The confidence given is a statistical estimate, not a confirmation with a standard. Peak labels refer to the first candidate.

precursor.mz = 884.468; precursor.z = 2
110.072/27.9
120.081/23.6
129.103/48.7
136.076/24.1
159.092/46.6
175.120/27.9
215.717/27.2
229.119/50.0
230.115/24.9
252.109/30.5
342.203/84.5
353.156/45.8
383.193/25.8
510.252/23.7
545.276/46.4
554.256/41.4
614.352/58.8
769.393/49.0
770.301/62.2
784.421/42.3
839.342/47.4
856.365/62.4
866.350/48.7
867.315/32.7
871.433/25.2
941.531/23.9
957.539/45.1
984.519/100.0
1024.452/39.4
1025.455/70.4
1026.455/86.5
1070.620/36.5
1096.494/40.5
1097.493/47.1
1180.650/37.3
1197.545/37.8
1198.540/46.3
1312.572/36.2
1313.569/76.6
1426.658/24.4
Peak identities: [(545.28, "b5"), (769.39, "b15++"), (784.42, "y8"), (871.43, "b8"), (984.52, "b9"), (1180.65, "b11")]
Best match: KMGLDPTQLPVGENGIV
Reliability: good
Other candidates: nothing close
Mods: none; Molecular formula: C77H130N20O25S; Calculated mass: 1766.9237 Da; Intensity explained: 17%; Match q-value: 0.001; Protein match: Methylthioribulose-1-phosphate dehydratase (Apip, Q9WVQ5); Protein's organism: Mus musculus; Stretches of unproven order: K1-D5, P6-Q8, P10-V11, G12-G15, I16-V17

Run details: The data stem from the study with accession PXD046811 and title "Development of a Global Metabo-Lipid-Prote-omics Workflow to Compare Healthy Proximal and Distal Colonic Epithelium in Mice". The sample comes from Mus musculus. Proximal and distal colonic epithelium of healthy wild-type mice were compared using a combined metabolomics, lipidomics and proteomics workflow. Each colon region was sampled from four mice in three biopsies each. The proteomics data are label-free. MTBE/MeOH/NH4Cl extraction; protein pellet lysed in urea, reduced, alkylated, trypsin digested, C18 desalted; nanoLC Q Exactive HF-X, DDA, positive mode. Sample conditions: genotype: wild type; health: healthy. Proteins were digested with trypsin. Measured on Q Exactive HF-X (HCD).